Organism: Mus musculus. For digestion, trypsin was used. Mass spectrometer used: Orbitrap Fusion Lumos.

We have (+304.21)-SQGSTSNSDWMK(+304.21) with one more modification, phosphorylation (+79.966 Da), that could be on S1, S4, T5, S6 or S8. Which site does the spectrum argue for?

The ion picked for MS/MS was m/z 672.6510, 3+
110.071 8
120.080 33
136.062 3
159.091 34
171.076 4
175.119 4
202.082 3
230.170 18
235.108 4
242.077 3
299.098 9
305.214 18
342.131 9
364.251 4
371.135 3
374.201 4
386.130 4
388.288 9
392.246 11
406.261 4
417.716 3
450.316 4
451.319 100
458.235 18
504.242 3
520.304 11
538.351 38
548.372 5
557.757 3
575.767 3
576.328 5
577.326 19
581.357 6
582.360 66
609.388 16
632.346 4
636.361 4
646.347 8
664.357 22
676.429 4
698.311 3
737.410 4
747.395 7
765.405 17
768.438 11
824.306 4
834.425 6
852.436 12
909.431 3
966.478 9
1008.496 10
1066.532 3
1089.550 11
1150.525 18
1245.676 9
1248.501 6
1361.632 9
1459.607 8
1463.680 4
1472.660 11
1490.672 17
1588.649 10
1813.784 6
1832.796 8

Supporting ion data: b6 at 852.436 and b7 at 966.478. Fit: S8, not S6. The signal assigned to b5 at 765.405, b6 at 852.436 and b7 at 966.478 is compatible with S8 and not with T5. The assignment to S8 agrees with b4 at 664.357, b5 at 765.405 and b6 at 852.436, while the assignment to S4 does not. The modification is located at S8, i.e. (+304.21)-SQGSTSNS(+79.97)DWMK(+304.21).

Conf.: confident
Assigned peaks: 451.319 y1; 582.360 y2; 768.438 y3; 392.246 b1; 520.304 b2; 577.326 b3; 664.357 b4; 765.405 b5; 852.436 b6; 966.478 b7; 1248.501 b9; 1066.532 y6-H3PO4; 646.347 b4-H2O; 747.395 b5-H2O; 834.425 b6-H2O; 1150.525 b9-H3PO4; 364.251 a1; 636.361 a4; 737.410 a5; 202.082 internal SN; 159.091 immonium W; 305.214 whole tag